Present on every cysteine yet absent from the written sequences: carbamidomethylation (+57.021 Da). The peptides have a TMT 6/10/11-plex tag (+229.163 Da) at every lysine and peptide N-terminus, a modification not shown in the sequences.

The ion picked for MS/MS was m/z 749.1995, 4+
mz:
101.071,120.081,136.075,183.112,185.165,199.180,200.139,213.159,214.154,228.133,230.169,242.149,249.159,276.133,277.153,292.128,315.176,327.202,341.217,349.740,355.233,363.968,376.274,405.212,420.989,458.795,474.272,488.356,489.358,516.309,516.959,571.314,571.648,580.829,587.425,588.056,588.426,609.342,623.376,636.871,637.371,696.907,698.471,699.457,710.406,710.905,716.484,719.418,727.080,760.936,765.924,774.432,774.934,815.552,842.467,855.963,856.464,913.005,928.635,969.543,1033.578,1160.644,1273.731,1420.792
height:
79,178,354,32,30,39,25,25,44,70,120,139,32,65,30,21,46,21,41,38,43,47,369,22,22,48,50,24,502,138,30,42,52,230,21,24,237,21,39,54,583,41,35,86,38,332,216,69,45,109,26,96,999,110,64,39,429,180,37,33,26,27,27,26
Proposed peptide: KLTDDELFQYLLQLVQVLK (very strong, 99%)
Formula: C132[13C]12H236N27[15N]3O37
Error: -4.4 ppm
Explained intensity: 85%
Precursor neutral mass: 2992.769 Da
Order taken from the database: L2-D4
Identified fragments: y1+ at 376.27; y2+ at 489.36; y3+ at 588.43; y4+ at 716.48; y5+ at 815.55; y6+ at 928.64; b1+ at 587.43; b4++ at 458.80; b5++ at 516.31; b6+ at 1160.64; b6++ at 580.83; b7+ at 1273.73; b7++ at 637.37; b8+ at 1420.79; b8++ at 710.91; b9++ at 774.93; b10++ at 856.46; b11++ at 913.01; b12++ at 969.54; b13++ at 1033.58; y4-H2O+ at 698.47; y4-NH3+ at 699.46; b9-H2O++ at 765.92; int. LV-CO at 185.17; int. VQ-CO at 200.14; int. LV at 213.16; int. LQ-CO at 214.15; int. VQ at 228.13; int. LQ at 242.15; int. YL-CO at 249.16; int. FQ at 276.13; int. YL at 277.15; int. QY at 292.13; int. VQV at 327.20; int. QLV at 341.22; int. LLQ at 355.23; int. QYL at 405.21; immonium Q at 101.07; immonium F at 120.08; immonium Y at 136.08; whole tag at 230.17

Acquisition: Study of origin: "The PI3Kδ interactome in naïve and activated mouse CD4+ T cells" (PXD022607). This one is from Mus musculus. Experimental condition: material: CD4+ T cell blasts; extract: streptavidin affinity purification; mixed: p110δ-AviTag vs control pull-down, unstimulated vs TCR-stimulated. Digestion protease: trypsin. MS2 spectra: HCD, acquired on Q Exactive Plus.